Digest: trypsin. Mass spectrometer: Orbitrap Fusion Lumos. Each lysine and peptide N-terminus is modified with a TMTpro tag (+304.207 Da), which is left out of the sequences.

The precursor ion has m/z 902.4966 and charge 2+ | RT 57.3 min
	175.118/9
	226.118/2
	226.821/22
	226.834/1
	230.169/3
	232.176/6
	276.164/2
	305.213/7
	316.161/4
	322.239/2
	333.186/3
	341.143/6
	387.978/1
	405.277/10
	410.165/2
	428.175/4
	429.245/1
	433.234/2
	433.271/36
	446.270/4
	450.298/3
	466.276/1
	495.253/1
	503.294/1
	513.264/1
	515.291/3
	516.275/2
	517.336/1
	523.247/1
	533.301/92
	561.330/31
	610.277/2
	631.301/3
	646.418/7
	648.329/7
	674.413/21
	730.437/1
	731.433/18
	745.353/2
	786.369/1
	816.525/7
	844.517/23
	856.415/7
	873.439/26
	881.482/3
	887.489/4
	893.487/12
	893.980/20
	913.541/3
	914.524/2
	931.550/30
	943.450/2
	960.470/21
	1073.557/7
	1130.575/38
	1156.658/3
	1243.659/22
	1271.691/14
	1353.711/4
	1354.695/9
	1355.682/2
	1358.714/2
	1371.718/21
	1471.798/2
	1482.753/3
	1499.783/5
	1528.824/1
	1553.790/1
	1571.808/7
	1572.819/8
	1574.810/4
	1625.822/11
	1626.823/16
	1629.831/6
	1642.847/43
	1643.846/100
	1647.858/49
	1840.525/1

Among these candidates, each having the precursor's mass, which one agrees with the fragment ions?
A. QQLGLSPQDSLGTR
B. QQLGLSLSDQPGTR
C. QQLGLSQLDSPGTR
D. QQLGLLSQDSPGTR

Answer: A
b and y ions matched: 23 for A, 17 for B, 17 for C and 15 for D.

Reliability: 0.99
What each peak is:
- y5, 533.301
- y11, 1130.575
- b1, 433.271
- b2, 561.330
- b6, 931.550
- y8, 873.439
- b5, 844.517
- y12, 1243.659
- y9, 960.470
- b3, 674.413
- y13, 1371.718
- precursor-NH3++, 893.980
- b4, 731.433
- b9, 1271.691
- precursor-H2O++, 893.487
- a1, 405.277
- y1, 175.118
- y13-NH3, 1354.695
- a5, 816.525
- y10, 1073.557
- tag ion, 305.213
- y8-NH3, 856.415
- y6, 648.329
- a3, 646.418
- int(PQD), 341.143
- y4, 446.270
- y13-H2O, 1353.711
- int(SPQD), 428.175
- y3-NH3, 316.161
- b8, 1156.658
- b6-H2O, 913.541
- y3, 333.186
- y5-H2O, 515.291
- y6-NH3, 631.301
- y5-NH3, 516.275
- b6-NH3, 914.524
- y9-NH3, 943.450
- b10, 1358.714
- int(PQ), 226.118
- b11, 1471.798
- y2, 276.164
- b12, 1528.824
- y4-NH3, 429.245